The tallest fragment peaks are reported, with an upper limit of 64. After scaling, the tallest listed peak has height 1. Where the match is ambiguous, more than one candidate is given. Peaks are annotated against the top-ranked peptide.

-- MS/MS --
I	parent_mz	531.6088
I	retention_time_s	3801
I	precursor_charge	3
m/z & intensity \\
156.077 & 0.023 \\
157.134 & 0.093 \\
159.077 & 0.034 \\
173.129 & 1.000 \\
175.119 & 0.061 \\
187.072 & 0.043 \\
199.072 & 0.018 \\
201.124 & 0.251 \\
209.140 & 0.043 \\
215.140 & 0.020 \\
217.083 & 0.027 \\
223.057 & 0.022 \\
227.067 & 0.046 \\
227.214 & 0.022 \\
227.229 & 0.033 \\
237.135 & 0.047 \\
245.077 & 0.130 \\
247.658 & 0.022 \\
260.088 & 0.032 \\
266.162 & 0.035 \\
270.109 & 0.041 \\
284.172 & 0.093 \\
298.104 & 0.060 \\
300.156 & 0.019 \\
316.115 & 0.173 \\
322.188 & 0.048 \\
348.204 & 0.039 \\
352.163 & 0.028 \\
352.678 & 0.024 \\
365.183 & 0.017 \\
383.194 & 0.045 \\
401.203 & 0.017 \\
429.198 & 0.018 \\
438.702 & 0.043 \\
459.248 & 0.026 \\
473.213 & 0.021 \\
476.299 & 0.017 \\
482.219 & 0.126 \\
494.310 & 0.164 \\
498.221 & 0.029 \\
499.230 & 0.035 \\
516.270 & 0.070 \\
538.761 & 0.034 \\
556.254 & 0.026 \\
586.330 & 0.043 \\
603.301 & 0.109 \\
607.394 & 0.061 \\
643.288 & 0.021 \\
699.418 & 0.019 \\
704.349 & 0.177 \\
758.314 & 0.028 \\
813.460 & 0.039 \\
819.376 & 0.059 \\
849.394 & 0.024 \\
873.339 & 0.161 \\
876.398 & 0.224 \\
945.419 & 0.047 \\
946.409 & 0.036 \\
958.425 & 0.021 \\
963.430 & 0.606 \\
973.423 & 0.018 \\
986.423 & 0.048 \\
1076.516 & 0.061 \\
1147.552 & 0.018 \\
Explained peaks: 209.14 is a2; 237.14 is b2; 247.66 is y4^2; 266.16 is y2-H2O; 284.17 is y2; 352.16 is b3; 476.30 is y4-H2O; 494.31 is y4; 499.23 is b4; 556.25 is b5; 607.39 is y5; 643.29 is b6; 758.31 is b7; 873.34 is b8; 958.43 is a9; 986.42 is b9
Assignment: HVDFGSDDIIPLHK
Certainty: very strong
Also possible: n/a
Modified residues: none
Elemental formula: C72H109N19O22
Calculated monoisotopic mass: 1591.7995 Da
Precursor error: +3.2 ppm
Cleavages seen: 10 of 13
Protein match: RING finger protein 17 (rnf17, F1R3C5)
Position in protein: 1415-1428
Protein's organism: Danio rerio
Residues the ladder does not order: H1-V2, P11-L12, H13-K14

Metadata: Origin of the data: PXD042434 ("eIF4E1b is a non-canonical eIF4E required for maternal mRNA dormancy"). The sample material stems from Danio rerio. The protein sample was treated with trypsin for digestion. Fragmentation was carried out by HCD.